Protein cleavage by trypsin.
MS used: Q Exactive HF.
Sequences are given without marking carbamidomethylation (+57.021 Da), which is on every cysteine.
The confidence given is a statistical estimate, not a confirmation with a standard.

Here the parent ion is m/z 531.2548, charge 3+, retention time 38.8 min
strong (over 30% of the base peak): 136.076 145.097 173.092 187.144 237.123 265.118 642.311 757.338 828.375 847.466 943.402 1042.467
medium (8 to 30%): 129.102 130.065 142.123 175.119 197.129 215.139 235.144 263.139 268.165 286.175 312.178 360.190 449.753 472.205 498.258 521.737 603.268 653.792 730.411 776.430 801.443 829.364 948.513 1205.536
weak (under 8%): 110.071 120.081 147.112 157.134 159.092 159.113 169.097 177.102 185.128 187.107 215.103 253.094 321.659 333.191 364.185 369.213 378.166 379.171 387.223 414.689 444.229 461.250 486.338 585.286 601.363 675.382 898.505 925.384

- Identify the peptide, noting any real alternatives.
  TALTYIDGSGN[+0.9840]WHR
Confidence: 95%

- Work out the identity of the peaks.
  immonium H 110.071 | immonium Y 136.076 | a2 145.097 | immonium W 159.092 | b2 173.092 | y1 175.119 | b3-H2O 268.165 | b3 286.175 | y2 312.178 | b4-H2O 369.213 | y6++ 379.171 | b4 387.223 | y3 498.258 | y9++ 521.737 | y10++ 603.268 | y11++ 653.792 | y6 757.338 | y9 1042.467 | y10 1205.536

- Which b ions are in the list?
  b2, b3 and b4.

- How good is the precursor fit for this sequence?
  The error is -0.1 ppm relative to the theoretical m/z of 531.2548.